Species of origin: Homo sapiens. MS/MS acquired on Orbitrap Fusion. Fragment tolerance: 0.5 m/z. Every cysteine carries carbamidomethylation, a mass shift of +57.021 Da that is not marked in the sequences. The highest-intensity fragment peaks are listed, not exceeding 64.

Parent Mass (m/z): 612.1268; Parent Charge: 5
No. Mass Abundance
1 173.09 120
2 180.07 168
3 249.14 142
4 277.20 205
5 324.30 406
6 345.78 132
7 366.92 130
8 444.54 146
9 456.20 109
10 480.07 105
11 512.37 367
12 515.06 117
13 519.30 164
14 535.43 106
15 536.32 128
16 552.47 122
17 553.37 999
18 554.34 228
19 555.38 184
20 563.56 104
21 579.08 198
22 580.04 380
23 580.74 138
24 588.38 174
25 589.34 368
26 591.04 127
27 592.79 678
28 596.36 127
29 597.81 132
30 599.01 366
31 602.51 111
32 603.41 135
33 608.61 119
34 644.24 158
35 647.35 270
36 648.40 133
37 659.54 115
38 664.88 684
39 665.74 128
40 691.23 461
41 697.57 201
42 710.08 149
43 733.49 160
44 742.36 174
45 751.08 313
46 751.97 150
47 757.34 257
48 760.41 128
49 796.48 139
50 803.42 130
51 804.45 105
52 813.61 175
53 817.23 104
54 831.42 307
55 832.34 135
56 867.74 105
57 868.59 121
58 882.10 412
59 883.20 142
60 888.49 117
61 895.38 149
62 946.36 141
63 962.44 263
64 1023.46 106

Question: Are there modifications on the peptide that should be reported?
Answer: Yes. Mods: a heavy SILAC label on R1, a heavy SILAC label on K9, a heavy SILAC label on R12, phosphorylation on S20 and a heavy SILAC label on R28.

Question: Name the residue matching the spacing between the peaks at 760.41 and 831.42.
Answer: Measured gap 71.01 versus residue mass 71.04: a match to alanine (A).

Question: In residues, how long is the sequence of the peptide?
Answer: 28 residues long.

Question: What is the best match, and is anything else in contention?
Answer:
1. R(+10)GHSAQIAK(+8)PIR(+10)PGQHPAAS(ph)PTHPSAIR(+10) [almost certain]

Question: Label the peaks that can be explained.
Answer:
456.20,y4
553.37,y5
277.20,y5^2+
345.78,y6^2+
888.49,y8
519.30,b5
647.35,b6
324.30,b6^2+
760.41,b7
831.42,b8
589.34,b11^2+
813.61,b15^2+
882.10,b16^2+
535.43,y5-H2O
536.32,y5-NH3
599.01,y12-H3PO4^2+
742.36,b7-H2O
691.23,b20-H3PO4^3+
592.79,prec-H3PO4^5+
608.61,prec-H2O^5+
554.34,y5 isotope
648.40,b6 isotope
832.34,b8 isotope